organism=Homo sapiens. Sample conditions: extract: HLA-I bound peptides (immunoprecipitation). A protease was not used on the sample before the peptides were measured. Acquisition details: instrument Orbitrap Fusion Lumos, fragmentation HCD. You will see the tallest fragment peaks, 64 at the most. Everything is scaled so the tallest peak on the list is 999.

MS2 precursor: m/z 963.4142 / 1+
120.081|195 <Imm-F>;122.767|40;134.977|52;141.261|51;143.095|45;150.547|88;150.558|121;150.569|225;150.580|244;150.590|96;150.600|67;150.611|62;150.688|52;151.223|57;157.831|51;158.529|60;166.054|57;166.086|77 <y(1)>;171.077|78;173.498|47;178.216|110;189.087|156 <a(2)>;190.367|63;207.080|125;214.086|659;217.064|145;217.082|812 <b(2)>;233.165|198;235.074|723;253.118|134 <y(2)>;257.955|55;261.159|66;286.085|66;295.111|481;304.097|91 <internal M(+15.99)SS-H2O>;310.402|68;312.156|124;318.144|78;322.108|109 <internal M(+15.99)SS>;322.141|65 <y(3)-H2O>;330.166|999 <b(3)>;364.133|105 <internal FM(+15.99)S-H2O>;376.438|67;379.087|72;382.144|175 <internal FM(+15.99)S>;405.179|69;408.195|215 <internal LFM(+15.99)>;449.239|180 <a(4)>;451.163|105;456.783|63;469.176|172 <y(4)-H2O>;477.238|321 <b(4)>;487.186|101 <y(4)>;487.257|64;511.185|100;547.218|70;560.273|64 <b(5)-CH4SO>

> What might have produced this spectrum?
SELFM(+15.99)SSF (99%)

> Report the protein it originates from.
Interleukin-32 (IL32, P24001), residues 202 to 209.